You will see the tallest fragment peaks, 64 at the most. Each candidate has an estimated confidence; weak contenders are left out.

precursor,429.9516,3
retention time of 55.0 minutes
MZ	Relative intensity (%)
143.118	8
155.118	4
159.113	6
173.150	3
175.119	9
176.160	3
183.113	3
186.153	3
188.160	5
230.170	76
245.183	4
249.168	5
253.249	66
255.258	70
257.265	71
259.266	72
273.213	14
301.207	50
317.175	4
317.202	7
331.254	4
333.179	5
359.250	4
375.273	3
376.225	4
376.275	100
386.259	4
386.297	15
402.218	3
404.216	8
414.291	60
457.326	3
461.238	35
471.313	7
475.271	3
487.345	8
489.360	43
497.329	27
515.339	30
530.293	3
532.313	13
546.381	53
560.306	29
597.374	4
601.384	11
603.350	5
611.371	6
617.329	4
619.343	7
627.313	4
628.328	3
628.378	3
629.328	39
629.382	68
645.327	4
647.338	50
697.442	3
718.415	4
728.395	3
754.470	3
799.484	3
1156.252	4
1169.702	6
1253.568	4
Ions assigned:
ion	m/z
tag ion	230.170
y2^2+	245.183
a1	273.213
b1	301.207
y1-NH3	359.250
y1	376.275
a2	386.297
b2	414.291
a3	487.345
y2	489.360
b3-H2O	497.329
b3	515.339
y3	546.381
a4	601.384
b4-H2O	611.371
b4	629.382
b6	799.484
Ranking: {"[TMT6plex]-ALTNLGLK[TMT6plex]": "high, 99%"}
Modifications: a TMT 6/10/11-plex tag on the N-terminus and a TMT 6/10/11-plex tag on K8
Monoisotopic mass: 1286.8328 Da
Error: +0.2 ppm
Bond coverage: 7 of 7
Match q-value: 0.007
Source protein: 60S ribosomal protein L12 (KIW84_011434, A0A9D5BEX2)
Neutral mass: 1286.833 Da

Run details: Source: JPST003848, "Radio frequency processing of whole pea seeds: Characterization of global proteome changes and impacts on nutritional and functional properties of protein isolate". Sampled organism(s): Lathyrus oleraceus subsp. oleraceus. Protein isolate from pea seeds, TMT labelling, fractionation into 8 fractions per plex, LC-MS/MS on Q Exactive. The sample: material: seed protein isolate. The enzyme used for digestion was trypsin. The instrument used was Q Exactive.